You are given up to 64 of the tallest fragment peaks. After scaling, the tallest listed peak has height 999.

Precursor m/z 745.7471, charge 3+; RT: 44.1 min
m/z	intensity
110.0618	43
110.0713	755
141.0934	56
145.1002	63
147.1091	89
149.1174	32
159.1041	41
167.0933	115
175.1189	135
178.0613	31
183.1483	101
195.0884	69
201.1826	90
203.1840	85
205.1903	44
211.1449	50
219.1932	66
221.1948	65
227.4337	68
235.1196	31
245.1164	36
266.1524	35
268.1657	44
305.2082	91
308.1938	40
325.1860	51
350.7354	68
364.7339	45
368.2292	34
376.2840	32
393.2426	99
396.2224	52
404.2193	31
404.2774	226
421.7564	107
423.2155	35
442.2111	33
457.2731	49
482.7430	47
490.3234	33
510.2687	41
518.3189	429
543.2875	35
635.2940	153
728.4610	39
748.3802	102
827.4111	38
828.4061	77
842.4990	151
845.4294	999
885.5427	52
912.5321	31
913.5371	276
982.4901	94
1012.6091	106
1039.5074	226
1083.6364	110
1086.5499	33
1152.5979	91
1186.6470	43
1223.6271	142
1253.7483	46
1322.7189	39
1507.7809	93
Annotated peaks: {"y_1": 175.1189, "y_4": 404.2193, "y_6": 635.2940, "y_7": 748.3802, "y_8": 845.4294, "y_8 2+": 423.2155, "y_9": 982.4901, "y_10": 1039.5074, "y_11": 1152.5979, "y_12": 1223.6271, "y_13": 1322.7189, "y_16": 1507.7809, "b_1": 404.2774, "b_2": 518.3189, "b_4": 728.4610, "b_6": 842.4990, "b_7": 913.5371, "b_8": 1012.6091, "b_9": 1083.6364, "b_11": 1253.7483, "y_8-H2O": 827.4111, "y_8-NH3": 828.4061, "y_9-H2O 2+": 482.7430, "a_1": 376.2840, "a_2": 490.3234, "a_7": 885.5427, "internal GH-CO": 167.0933, "internal PL-CO": 183.1483, "internal GH": 195.0884, "internal PL": 211.1449, "internal HP": 235.1196, "internal PLG": 268.1657, "internal NPL": 325.1860, "internal PLGGA": 396.2224, "internal PLGC(+71.04)": 442.2111, "imm H": 110.0713}
Best candidate: (+304.21)-VNPLGGAVALGHPLGC(+71.04)TGAR
Assignment confidence: 0.70
Neutral mass: 2234.219 Da

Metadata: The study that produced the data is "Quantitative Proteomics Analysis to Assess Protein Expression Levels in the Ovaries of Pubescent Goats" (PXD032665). Organism: Capra hircus. Digestion of the proteins employed trypsin. Which instrument? Q Exactive HF.